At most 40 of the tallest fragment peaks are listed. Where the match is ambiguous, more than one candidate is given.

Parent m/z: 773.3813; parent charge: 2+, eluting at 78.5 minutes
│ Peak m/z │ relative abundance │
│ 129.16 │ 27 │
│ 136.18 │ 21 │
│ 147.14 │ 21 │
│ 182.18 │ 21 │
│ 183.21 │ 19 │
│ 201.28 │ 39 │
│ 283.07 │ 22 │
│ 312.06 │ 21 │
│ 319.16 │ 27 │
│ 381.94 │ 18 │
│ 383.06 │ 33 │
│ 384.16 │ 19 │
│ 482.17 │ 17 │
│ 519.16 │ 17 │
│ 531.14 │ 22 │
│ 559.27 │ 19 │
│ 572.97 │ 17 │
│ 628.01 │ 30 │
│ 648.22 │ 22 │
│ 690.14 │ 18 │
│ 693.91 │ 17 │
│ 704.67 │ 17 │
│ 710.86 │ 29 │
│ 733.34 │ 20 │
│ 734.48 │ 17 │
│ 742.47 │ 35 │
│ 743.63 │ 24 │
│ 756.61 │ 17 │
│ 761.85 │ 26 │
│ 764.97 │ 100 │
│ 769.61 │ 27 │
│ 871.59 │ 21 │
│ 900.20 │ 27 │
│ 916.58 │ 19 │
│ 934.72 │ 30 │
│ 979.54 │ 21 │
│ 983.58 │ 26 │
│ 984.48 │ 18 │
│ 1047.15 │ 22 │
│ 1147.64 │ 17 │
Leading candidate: QAEAYLQFLYGDK
Confidence: highly likely, 90%
Alternative assignments: none
PTMs: none | Elemental formula: C72H104N16O22 | Matched intensity: 27% | Bonds covered: 5 of 12 | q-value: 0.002
Assignments: y1 (147.14) | y3 (319.16) | y4 (482.17) | y6 (742.47) | y8 (983.58) | y1-H2O (129.16) | b2-H2O (182.18) | b3-NH3 (312.06) | b4-NH3 (383.06) | imm(Y) (136.18) | y8 iso1 (984.48)

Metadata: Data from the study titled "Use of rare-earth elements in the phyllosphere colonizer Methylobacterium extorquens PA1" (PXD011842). The analysed material came from Methylorubrum extorquens PA1. Digested with trypsin. Fragment spectra were generated by HCD and measured on Orbitrap Fusion. The fragment scans are low resolution (about ±0.5 m/z).